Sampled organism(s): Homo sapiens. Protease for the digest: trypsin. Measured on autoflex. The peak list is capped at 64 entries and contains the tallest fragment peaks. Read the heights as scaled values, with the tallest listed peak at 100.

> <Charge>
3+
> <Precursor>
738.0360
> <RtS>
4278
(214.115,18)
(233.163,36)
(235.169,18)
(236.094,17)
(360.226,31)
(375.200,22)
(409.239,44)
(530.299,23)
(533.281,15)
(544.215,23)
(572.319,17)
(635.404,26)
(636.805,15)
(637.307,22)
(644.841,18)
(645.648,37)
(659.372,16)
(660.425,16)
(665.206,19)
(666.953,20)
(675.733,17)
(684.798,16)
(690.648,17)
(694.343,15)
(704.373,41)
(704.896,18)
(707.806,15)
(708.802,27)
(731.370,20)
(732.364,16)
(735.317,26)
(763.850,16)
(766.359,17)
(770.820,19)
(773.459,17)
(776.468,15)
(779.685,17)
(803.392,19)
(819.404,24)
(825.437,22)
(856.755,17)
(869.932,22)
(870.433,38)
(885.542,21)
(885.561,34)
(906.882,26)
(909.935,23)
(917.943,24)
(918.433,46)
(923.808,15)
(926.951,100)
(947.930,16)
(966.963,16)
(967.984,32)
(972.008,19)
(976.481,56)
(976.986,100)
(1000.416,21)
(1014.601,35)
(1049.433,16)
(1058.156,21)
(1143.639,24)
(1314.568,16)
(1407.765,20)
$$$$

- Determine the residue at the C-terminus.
  That is lysine (K).

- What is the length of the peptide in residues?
  Its length is 18 residues.

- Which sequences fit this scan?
  IFVNTDDTYEELHLIVYK
Certainty: 0.99

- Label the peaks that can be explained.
  y3 at 409.239 | y5 at 635.404 | y7 at 885.561 | y8 at 1014.601 | y9 at 1143.639 | y9(2+) at 572.319 | y11 at 1407.765 | y11(2+) at 704.373 | y13(2+) at 819.404 | y14(2+) at 869.932 | y15(2+) at 926.951 | y16(2+) at 976.481 | b3 at 360.226 | y10-18(2+) at 644.841 | y15-18(2+) at 917.943 | y15-17(2+) at 918.433 | y16-17(2+) at 967.984 | a2 at 233.163 | precursor-17(3+) at 732.364 | y14(2+)+i at 870.433 | y16(2+)+i at 976.986

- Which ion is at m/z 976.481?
  m/z 976.481 corresponds to y16(2+), i.e. the last 16 residues (VNTDDTYEELHLIVYK), charge 2+.